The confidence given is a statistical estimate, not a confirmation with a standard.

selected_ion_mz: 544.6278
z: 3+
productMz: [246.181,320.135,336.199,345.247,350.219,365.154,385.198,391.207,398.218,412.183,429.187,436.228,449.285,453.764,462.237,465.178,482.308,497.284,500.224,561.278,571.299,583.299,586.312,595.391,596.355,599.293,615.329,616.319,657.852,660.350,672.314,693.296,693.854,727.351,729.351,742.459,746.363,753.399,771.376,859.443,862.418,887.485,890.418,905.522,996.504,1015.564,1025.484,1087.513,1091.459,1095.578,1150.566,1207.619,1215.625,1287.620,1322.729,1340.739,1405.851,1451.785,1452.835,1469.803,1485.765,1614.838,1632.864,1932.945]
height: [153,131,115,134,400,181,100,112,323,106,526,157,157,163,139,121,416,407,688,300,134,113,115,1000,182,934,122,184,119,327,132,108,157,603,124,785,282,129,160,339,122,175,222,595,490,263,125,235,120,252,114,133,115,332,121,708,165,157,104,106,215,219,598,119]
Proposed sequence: YQHAVQYFLHVVK (0.99)
Calculated mass: 1630.8620 Da
Backbone bonds with an ion: 11 of 12
Protein: Vacuolar protein sorting-associated protein 4B (Vps4b, P46467)
Location: 34-46
Stretches of unproven order: Y1-Q2
Peaks accounted for: 595.391 y5; 599.293 b5; 742.459 y6; 1340.739 y11; 500.224 b4; 727.351 b6; 905.522 y7; 429.187 b3; 482.308 y4; 497.284 internal FLHV; 350.219 internal LHV; 1287.620 b10; 398.218 internal FLH; 561.278 internal YFLH; 890.418 b7; 1485.765 b12; 449.285 internal LHVV; 436.228 internal QHAV; 1451.785 y12-NH3; 693.854 b11²⁺; 246.181 y2; 462.237 internal AVQY; 571.299 a5; 345.247 y3; 862.418 a7; 336.199 internal HVV; 1150.566 b9

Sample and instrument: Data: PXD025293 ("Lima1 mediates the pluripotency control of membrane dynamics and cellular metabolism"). The biological material was derived from Mus musculus. Conditions of this sample: treatment: proximity-dependent biotinylation of Lima1 interactors; extract: anti-biotin antibody enrichment of biotinylated peptides. Protease used: trypsin. Measurements were performed with timsTOF Pro as the instrument. Fragments with a clear isotope pattern were recalculated as singly charged ions.